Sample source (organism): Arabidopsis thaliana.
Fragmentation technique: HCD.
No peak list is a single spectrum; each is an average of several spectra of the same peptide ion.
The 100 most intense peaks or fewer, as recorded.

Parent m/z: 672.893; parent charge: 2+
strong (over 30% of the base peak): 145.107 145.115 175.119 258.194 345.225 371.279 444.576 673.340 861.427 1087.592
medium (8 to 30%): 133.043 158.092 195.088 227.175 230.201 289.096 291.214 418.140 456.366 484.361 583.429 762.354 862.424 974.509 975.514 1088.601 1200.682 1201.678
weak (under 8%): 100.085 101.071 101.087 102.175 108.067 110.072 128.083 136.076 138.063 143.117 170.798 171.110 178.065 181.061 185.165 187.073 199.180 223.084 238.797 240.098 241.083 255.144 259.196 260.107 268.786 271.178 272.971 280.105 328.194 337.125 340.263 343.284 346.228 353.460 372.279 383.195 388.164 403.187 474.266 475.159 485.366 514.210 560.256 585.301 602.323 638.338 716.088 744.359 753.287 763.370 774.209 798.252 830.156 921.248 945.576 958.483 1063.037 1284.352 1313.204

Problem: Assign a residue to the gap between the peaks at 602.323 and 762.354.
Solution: Subtraction gives 160.031, which matches the residue mass of cysteine (C) with carbamidomethylation (160.031).

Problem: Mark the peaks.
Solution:
y1 +R: 175.119
y3 +GL: 345.225
y4 +E: 474.266
y5 +Q: 602.323
y6 +C[+57.0215]: 762.354
y7 +V: 861.427
y8 +L: 974.509
y9 +L: 1087.592
b1 +[+144.1021]-L: 258.194
b2 +L: 371.279
b3 +L: 484.361
b4 +V: 583.429
y1-NH3: 158.092
y2-NH3: 271.178
y3-NH3: 328.194
y5-NH3: 585.301
a1: 230.201
a2: 343.284
a3: 456.366
int GL-CO: 143.117
int GL: 171.110
int EG: 187.073
int LL-CO: 199.180
int LL: 227.175
int VC[+57.0215]: 260.107
int C[+57.0215]Q: 289.096
int VC[+57.0215]Q: 388.164
int C[+57.0215]QE: 418.140
int C[+57.0215]QEG: 475.159
Q immonium: 101.071
C(cam) immonium: 133.043
intact tag: 145.107
b1 M+1: 259.196
y3 M+1: 346.228
b2 M+1: 372.279
b3 M+1: 485.366
y6 M+1: 763.370
y7 M+1: 862.424
y8 M+1: 975.514
y9 M+1: 1088.601

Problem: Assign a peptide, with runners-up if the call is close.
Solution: [+144.1021]-LLLVC[+57.0215]QEGLR
Certainty: 0.99

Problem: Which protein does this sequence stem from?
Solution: Rhodanese-like domain-containing protein 9, chloroplastic (STR9, O48529), residues 141 to 150.